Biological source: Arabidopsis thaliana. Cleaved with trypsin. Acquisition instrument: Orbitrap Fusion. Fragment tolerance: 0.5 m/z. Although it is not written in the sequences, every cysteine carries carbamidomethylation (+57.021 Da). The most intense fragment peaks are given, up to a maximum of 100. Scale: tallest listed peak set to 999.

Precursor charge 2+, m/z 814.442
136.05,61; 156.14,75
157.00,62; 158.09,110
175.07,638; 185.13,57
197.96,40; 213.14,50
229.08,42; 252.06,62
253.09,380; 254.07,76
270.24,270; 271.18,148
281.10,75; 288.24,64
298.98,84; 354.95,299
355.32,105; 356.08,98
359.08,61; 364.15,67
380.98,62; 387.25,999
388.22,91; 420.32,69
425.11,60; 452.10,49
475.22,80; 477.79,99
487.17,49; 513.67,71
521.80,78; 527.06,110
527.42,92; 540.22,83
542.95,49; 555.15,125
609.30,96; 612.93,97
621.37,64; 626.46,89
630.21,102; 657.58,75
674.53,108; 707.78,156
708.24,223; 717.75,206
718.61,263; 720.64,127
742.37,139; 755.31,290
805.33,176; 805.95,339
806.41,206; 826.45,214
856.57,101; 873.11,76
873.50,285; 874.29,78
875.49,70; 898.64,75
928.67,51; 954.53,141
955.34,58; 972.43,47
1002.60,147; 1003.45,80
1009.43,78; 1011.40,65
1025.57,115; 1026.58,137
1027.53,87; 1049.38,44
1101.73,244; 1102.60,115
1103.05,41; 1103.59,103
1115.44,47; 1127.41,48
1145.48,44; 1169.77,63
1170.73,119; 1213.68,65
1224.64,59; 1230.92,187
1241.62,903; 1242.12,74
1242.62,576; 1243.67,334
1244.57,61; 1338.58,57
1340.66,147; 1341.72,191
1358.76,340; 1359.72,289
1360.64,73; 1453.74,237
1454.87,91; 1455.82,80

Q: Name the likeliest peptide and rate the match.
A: LRQEVEAQATDVLR
Confidence: very high

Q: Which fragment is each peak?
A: {"387.25": "y3", "1241.62": "b11", "175.07": "y1", "253.09": "b2-NH3", "1358.76": "y12", "755.31": "b6", "1359.72": "y12 iso1", "873.50": "y8", "270.24": "b2", "1101.73": "y10", "1453.74": "b13", "826.45": "b7", "1341.72": "y12-NH3", "805.33": "precursor-H2O++", "1340.66": "b12", "1002.60": "y9", "954.53": "b8", "1102.60": "y10 iso1", "1025.57": "b9", "158.09": "y1-NH3", "674.53": "y6", "477.79": "b8++", "609.30": "b5-NH3", "527.42": "b4", "388.22": "y3 iso1", "1454.87": "b13 iso1", "626.46": "b5", "1003.45": "y9 iso1", "288.24": "y2", "1224.64": "b11-NH3", "955.34": "b8 iso1"}